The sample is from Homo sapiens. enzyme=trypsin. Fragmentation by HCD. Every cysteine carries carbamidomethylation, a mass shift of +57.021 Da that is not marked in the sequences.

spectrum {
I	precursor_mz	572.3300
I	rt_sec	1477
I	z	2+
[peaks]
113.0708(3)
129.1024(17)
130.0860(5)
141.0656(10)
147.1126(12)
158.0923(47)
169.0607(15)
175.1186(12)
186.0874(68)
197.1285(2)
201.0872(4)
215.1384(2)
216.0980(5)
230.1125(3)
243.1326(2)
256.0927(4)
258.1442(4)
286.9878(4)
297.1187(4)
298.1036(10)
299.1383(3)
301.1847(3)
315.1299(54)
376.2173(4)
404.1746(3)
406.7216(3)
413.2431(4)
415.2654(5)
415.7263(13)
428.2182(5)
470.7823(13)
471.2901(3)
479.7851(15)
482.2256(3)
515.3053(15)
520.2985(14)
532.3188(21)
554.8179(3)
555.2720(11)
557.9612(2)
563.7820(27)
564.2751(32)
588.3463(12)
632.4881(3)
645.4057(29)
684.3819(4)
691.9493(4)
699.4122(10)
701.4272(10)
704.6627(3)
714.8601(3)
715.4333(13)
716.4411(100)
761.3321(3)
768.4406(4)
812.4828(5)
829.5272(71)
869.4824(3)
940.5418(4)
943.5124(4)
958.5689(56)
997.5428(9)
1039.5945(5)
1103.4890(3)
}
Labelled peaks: 147.11 y1 +K | 376.22 y3 +TQ | 532.32 y4 +R | 645.41 y5 +L | 716.44 y6 +A | 829.53 y7 +I | 415.27 y7++ | 958.57 y8 +E | 479.79 y8++ | 515.31 y9++ +A | 186.09 b2 +NA | 315.13 b3 +E | 428.22 b4 +I | 768.44 b7 +ALR | 869.48 b8 +T | 997.54 b9 +Q | 129.10 y1-H2O | 130.09 y1-NH3 | 258.14 y2-NH3 | 699.41 y6-NH3 | 470.78 y8-H2O++ | 169.06 b2-NH3 | 297.12 b3-H2O | 298.10 b3-NH3 | 482.23 b5-NH3 | 158.09 a2 | 201.09 int AE | 215.14 int EI-CO | 230.11 int TQ | 243.13 int EI
Plausible peptides:
- NAEIALRTQK (99%)
Modifications: none
Monoisotopic mass: 1142.6408 Da
Source protein: Nucleoporin p58/p45 (NUP58, Q9BVL2)
Residues: 321-330
Measured neutral mass: 1142.645 Da
Order taken from the database: none